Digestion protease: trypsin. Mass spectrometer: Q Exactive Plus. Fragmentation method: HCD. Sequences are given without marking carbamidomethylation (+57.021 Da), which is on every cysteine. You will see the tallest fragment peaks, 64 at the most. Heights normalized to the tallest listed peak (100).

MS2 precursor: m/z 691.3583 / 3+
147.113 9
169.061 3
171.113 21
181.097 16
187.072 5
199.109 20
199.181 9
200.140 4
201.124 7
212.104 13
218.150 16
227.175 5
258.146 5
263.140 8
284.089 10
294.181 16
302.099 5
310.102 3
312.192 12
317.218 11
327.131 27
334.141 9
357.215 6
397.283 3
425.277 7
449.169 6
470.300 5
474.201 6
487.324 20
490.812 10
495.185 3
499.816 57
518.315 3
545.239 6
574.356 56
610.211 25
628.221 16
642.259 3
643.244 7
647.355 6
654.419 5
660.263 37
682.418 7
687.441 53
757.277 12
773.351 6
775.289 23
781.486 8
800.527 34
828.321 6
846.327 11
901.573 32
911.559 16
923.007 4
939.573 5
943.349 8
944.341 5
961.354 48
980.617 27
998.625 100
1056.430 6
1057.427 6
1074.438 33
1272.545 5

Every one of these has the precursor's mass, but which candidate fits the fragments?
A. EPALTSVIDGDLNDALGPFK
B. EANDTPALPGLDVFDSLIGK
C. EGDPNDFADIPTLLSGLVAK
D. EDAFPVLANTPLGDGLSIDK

Choose C, EGDPNDFADIPTLLSGLVAK.

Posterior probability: 99%
Peak labels: 147.113 = y1 | 169.061 = b2-H2O | 171.113 = internal GL | 181.097 = internal PT-H2O | 187.072 = b2 | 199.109 = internal PT | 199.181 = internal LL-CO | 200.140 = y2-H2O | 201.124 = y2-NH3 | 212.104 = internal PN | 218.150 = y2 | 227.175 = internal LL | 258.146 = internal LSG | 284.089 = b3-H2O | 294.181 = internal IPT-H2O | 302.099 = b3 | 312.192 = internal IPT | 317.218 = y3 | 327.131 = internal DPN | 334.141 = internal DFA | 357.215 = internal SGLV | 425.277 = internal IPTL | 449.169 = internal DFAD | 470.300 = y5-NH3 | 474.201 = internal PNDF | 487.324 = y5 | 490.812 = y10-H2O++ | 495.185 = b5-H2O | 499.816 = y10++ | 545.239 = internal PNDFA | 574.356 = y6 | 610.211 = b6-H2O | 628.221 = b6 | 660.263 = internal PNDFAD | 687.441 = y7 | 757.277 = b7-H2O | 775.289 = b7 | 800.527 = y8 | 828.321 = b8-H2O | 846.327 = b8 | 901.573 = y9 | 943.349 = b9-H2O | 961.354 = b9 | 980.617 = y10-H2O | 998.625 = y10 | 1056.430 = b10-H2O | 1057.427 = b10-H2O iso1 | 1074.438 = b10 | 1272.545 = b12